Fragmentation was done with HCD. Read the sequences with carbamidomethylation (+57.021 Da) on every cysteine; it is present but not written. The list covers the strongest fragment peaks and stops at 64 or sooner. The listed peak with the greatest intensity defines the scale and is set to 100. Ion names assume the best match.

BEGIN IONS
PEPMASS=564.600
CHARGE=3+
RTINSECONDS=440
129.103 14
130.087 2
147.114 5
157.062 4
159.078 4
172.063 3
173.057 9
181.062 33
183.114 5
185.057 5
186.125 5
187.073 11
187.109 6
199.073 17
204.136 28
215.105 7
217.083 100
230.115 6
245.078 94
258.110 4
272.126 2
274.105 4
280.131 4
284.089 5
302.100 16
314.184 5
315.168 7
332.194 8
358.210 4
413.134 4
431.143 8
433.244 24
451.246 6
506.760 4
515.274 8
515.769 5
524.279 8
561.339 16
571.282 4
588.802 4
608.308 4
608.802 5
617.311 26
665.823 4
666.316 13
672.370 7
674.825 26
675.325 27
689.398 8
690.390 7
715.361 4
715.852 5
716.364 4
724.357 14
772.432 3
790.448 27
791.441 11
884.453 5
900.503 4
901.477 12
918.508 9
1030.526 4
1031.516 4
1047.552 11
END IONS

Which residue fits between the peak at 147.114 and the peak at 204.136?
It works out to 57.022, which fits glycine (G) (residue mass 57.021).

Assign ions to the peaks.
147.11: y_1, 204.14: y_2, 332.19: y_3, 433.24: y_4, 561.34: y_5, 689.40: y_6, 790.45: y_7, 918.51: y_8, 1047.55: y_9, 524.28: y_9++, 588.80: y_10++, 617.31: y_11++, 674.83: y_12++, 724.36: y_13++, 245.08: b_2, 129.10: y_1-H2O, 130.09: y_1-NH3, 186.13: y_2-H2O, 187.11: y_2-NH3, 314.18: y_3-H2O, 315.17: y_3-NH3, 672.37: y_6-NH3, 772.43: y_7-H2O, 900.50: y_8-H2O, 901.48: y_8-NH3, 451.25: y_8-NH3++, 1030.53: y_9-NH3, 515.27: y_9-H2O++, 515.77: y_9-NH3++, 608.31: y_11-H2O++, 608.80: y_11-NH3++, 665.82: y_12-H2O++, 666.32: y_12-NH3++, 715.36: y_13-H2O++, 715.85: y_13-NH3++, 217.08: a_2, 159.08: int. GE-CO, 173.06: int. DG, 187.07: int. GE, 215.11: int. VD, 230.12: int. QT, 258.11: int. EQ, 272.13: int. VDG, 284.09: int. DGE-H2O, 302.10: int. DGE, 358.21: int. TQK, 431.14: int. DGEE, 675.33: y_12++ M+1

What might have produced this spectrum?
{"DEVDGEEQTQKTQGK": "firm, 99%"}

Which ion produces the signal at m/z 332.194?
Ion: y_3. m/z: 332.194. Corresponds to the last 3 residues (QGK), charge 1+.